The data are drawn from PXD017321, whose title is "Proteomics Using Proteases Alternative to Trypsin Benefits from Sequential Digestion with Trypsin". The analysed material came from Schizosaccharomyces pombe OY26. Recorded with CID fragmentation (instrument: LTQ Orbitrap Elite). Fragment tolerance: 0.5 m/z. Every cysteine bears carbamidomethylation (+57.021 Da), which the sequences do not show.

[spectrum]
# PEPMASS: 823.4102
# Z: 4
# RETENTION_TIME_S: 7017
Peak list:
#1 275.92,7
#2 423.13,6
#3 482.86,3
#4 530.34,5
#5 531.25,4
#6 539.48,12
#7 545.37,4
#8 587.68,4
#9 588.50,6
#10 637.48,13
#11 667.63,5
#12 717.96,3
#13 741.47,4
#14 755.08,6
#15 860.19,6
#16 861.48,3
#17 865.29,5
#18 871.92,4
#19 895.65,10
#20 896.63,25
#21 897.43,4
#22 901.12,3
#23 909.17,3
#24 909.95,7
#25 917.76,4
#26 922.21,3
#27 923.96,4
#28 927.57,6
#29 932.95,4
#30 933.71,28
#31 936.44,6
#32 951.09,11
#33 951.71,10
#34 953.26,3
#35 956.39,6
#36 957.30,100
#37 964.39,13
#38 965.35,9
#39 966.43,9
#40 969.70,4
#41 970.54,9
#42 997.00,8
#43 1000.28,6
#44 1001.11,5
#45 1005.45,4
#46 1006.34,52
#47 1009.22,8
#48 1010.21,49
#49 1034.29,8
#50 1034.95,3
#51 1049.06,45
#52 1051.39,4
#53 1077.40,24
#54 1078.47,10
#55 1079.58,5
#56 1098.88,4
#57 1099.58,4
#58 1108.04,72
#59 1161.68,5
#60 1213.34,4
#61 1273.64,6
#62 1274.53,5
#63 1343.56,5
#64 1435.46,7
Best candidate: NFGTKGPYVLPVPSFN(+0.98)VLNGGSHAGGDLAFQE
Conf.: long shot, 35%
Alternative assignments: NFGTKGPYVLPVPSFNVLN(+0.98)GGSHAGGDLAFQE [long shot, 25%]
Same sequence; the site is what is uncertain.
Precursor neutral mass: 3289.612 Da
Peak annotations (first sequence): 275.92: y(2)+; 423.13: y(3)+; 1009.22: y(20)++; 1343.56: y(26)++; 865.29: b(8)+; 964.39: b(9)+; 482.86: b(9)++; 1077.40: b(10)+; 539.48: b(10)++; 587.68: b(11)++; 1273.64: b(12)+; 637.48: b(12)++; 909.95: b(17)++; 895.65: b(27)+++; 951.71: y(19)-H2O++ or y(28)-H2O+++; 957.30: b(18)-H2O++ or b(29)+++; 965.35: b(9)+ isotope; 1078.47: b(10)+ isotope; 1274.53: b(12)+ isotope